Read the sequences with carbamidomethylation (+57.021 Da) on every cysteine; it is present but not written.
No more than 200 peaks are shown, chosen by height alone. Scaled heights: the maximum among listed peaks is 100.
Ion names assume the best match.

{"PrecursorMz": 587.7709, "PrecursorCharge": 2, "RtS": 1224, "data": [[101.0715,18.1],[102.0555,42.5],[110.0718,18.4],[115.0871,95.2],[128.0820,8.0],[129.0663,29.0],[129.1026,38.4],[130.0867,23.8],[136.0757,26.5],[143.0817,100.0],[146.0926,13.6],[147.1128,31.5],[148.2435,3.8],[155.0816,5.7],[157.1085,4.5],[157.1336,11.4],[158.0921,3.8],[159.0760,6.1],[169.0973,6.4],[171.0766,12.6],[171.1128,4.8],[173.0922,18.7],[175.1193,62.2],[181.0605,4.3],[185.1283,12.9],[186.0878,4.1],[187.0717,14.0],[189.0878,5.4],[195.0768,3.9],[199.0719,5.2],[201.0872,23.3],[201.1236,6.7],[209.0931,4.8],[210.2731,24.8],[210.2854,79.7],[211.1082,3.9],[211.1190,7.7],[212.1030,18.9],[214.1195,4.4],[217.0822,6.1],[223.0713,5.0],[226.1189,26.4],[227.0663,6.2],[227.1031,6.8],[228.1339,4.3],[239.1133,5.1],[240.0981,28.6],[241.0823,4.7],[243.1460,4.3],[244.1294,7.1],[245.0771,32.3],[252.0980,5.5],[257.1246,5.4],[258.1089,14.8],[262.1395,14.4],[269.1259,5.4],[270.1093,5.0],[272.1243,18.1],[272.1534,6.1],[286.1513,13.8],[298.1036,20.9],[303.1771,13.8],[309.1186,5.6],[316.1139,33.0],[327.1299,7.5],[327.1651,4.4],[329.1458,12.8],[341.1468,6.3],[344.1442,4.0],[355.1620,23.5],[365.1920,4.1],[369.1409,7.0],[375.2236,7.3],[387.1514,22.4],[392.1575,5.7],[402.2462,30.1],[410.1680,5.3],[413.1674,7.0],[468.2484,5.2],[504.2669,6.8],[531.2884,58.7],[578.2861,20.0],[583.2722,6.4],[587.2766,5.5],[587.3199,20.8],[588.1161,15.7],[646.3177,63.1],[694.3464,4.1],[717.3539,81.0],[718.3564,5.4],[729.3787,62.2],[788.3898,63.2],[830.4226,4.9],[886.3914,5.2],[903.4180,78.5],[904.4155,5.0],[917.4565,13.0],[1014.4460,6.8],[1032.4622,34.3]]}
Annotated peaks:
- 101.0715: imm(Q)
- 102.0555: imm(E)
- 115.0871: a2
- 143.0817: b2
- 157.1085: y1-H2O
- 158.0921: y1-NH3
- 159.0760: internal DA-CO
- 173.0922: internal AE-CO
- 175.1193: y1
- 187.0717: internal DA
- 201.0872: internal AE
- 217.0822: internal ED-CO
- 227.0663: internal ED-H2O
- 228.1339: internal VQ
- 244.1294: a3
- 245.0771: internal ED
- 258.1089: internal DAA
- 272.1243: b3
- 286.1513: y2-NH3
- 298.1036: internal AED-H2O
- 303.1771: y2
- 316.1139: internal AED
- 344.1442: internal DEV
- 369.1409: b4-H2O
- 387.1514: b4
- 402.2462: y3
- 531.2884: y4
- 646.3177: y5
- 717.3539: y6
- 718.3564: y6+i
- 788.3898: y7
- 886.3914: y8-NH3
- 903.4180: y8
- 904.4155: y8+i
- 1014.4460: y9-H2O
- 1032.4622: y9
First choice: AAEDAADEVQR - near certain
PTMs: none
Molecular formula: C46H75N15O21
Mass error: +0.9 ppm
Explained intensity: 56%
Bonds covered: 9 of 10
Order taken from the database: none

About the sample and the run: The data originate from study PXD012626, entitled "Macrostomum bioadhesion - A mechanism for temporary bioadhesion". Source species: Macrostomum lignano. The sample: strain: DV1; material: tail tissue; extract: deglycosylated. Digested with trypsin. The peptide ions were fragmented by HCD; the mass spectrometer was Q Exactive.